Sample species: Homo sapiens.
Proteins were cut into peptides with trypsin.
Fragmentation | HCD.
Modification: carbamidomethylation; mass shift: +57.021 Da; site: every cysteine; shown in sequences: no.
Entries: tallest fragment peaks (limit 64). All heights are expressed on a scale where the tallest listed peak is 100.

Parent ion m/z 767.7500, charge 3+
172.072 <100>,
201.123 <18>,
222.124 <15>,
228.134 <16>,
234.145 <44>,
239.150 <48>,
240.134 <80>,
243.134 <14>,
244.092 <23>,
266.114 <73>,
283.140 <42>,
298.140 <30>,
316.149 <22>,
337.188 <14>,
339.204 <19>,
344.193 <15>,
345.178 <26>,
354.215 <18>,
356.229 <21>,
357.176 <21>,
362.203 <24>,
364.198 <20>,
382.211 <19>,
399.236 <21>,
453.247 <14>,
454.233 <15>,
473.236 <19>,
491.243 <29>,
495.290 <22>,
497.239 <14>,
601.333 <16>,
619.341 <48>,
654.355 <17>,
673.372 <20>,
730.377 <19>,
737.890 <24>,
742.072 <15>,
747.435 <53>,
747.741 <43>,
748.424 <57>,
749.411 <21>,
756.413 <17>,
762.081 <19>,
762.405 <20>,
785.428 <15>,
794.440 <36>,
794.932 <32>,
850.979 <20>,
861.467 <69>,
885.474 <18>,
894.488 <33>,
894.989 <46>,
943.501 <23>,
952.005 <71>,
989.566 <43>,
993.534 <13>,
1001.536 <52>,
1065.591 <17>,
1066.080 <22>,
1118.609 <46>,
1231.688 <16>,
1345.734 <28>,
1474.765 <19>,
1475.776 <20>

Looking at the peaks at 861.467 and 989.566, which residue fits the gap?
The step is 128.099; lysine (K) has residue mass 128.095 and matches it.

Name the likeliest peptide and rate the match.
(+43.01)-QKVDSLLENLEKIEKEQSK - 99%

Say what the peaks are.
234.15 y2, 362.20 y3, 491.24 y4, 619.34 y5, 861.47 y7, 989.57 y8, 495.29 y8 2+, 1118.61 y9, 1231.69 y10, 1345.73 y11, 673.37 y11 2+, 1474.77 y12, 737.89 y12 2+, 794.44 y13 2+, 850.98 y14 2+, 894.49 y15 2+, 952.01 y16 2+, 1001.54 y17 2+, 1065.59 y18 2+, 172.07 b1, 399.24 b3, 344.19 y3-H2O, 345.18 y3-NH3, 473.24 y4-H2O, 601.33 y5-H2O, 730.38 y6-H2O, 785.43 y13-H2O 2+, 885.47 y15-H2O 2+, 943.50 y16-NH3 2+, 283.14 b2-NH3, 382.21 b3-NH3, 497.24 b4-NH3, 762.08 parent-NH3 3+, 201.12 internal SL, 228.13 internal NL, 243.13 internal LE, 244.09 internal EN, 298.14 internal DSL-H2O, 316.15 internal DSL, 357.18 internal LEN, 894.99 y15 2+ isotope, 1475.78 y12 isotope

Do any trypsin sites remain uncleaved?
Missed sites: 3, after K2, K12 and K15.

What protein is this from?
Heterogeneous nuclear ribonucleoprotein C-like 1 (HNRNPCL1, O60812), residues 192 to 210; the same sequence is also encoded elsewhere (other genes: 2).

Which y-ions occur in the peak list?
y2, y3, y4, y5, y7, y8, y9, y10, y11, y12, y13, y14, y15, y16, y17 and y18.